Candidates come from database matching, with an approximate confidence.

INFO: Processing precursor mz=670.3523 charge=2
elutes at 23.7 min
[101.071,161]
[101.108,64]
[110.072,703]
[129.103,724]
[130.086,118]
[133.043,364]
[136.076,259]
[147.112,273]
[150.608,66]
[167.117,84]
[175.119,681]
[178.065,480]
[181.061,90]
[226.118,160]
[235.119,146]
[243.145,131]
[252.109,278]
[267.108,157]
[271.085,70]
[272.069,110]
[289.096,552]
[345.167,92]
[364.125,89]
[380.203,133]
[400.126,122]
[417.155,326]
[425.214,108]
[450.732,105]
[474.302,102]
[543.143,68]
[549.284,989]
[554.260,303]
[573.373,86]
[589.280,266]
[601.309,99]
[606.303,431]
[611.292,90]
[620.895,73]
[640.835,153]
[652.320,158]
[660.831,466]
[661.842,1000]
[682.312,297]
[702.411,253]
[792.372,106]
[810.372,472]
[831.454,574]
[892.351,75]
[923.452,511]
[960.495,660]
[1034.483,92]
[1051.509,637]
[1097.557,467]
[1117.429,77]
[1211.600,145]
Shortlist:
1) KNHEEEVSVLR (high)
PTMs: none | Molecular formula: C56H94N18O20 | Calculated monoisotopic mass: 1338.6892 Da | Mass error: +0.6 ppm | Bonds covered: 8 of 10 | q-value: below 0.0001 | Protein: Keratin, type I cuticular Ha6 (KRT36, O76013) | Position in protein: 229-239 | Organism: Homo sapiens | Neutral mass: 1338.690 Da | Order not shown by the fragments: S8-L10
Labelled peaks: [(175.119, "y1"), (474.302, "y4"), (573.373, "y5"), (702.411, "y6"), (831.454, "y7"), (960.495, "y8"), (1097.557, "y9"), (549.284, "y9^2+"), (1211.600, "y10"), (606.303, "y10^2+"), (243.145, "b2"), (380.203, "b3"), (226.118, "b2-17"), (1034.483, "b9-18"), (101.108, "a1"), (661.842, "prec-17^2+"), (252.109, "internal NH"), (267.108, "internal HE"), (110.072, "imm H")]

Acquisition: Biological source: Homo sapiens. The sample: material: tumor tissue; clinical group: adamantinomatous craniopharyngioma. Proteins were digested with trypsin. Mass spectrometer Q Exactive Plus, fragmentation HCD.